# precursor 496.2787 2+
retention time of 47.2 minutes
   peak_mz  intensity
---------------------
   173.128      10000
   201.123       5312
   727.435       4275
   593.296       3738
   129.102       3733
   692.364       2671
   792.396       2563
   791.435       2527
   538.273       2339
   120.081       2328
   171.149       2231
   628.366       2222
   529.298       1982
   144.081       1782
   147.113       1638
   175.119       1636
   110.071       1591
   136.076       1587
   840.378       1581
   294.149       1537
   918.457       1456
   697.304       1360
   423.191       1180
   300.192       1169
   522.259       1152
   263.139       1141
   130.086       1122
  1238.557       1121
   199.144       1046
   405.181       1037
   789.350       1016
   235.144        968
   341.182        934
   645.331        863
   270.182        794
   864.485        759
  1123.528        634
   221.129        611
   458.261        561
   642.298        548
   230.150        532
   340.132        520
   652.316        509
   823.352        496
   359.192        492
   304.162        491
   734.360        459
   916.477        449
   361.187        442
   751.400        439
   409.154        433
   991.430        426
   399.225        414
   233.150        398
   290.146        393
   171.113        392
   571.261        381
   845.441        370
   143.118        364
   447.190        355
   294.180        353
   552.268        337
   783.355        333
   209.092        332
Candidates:
* TVVVAVEM[+15.9949]K [99%]
Formula: C43H78N10O14S; Calculated mass: 990.5420 Da; Explained intensity: 56%; Bonds covered: 7 of 8; Neutral mass: 990.543 Da; Stretches of unproven order: T1-V2
Peak identities: y1-18 (129.102) | y1-17 (130.086) | y1 (147.113) | a2 (173.128) | b2 (201.123) | y2-64 (230.150) | internal-VVA (270.182) | y2 (294.149) | b3 (300.192) | y3-64 (359.192) | internal-VAVE (399.225) | y3-18 (405.181) | y3 (423.191) | internal-AVEM[+15.9949] (447.190) | y4-64 (458.261) | y4 (522.259) | y5-64 (529.298) | y5 (593.296) | y6-64 (628.366) | y6 (692.364) | y7-64 (727.435) | y7 (791.435) | b8 (845.441)

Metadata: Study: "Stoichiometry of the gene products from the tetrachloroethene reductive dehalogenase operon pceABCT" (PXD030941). Protease for the digest: trypsin. Acquisition instrument: Orbitrap Exploris 480.